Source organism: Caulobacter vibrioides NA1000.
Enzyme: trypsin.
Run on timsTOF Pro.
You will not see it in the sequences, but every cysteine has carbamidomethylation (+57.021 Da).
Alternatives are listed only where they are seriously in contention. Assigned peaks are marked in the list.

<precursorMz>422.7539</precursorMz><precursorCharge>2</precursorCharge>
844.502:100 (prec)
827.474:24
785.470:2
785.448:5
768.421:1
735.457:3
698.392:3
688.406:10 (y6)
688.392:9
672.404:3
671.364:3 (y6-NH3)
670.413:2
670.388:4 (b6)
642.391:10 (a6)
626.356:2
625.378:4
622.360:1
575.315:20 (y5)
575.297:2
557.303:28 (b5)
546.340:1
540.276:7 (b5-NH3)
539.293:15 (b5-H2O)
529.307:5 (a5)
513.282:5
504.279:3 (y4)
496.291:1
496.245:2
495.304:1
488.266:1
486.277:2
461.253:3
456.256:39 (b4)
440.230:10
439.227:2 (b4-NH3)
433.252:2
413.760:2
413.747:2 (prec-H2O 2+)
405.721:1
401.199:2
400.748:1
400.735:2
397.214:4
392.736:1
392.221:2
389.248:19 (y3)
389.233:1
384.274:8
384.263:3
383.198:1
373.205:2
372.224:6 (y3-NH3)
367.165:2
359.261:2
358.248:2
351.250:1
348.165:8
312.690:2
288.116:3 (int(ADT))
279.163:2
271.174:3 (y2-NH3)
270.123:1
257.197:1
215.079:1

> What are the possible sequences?
RLADTIR, almost certain

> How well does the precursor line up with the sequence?
The m/z should be 422.7536 in theory, so the error is +0.7 ppm.

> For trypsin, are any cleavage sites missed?
1 found, after R1.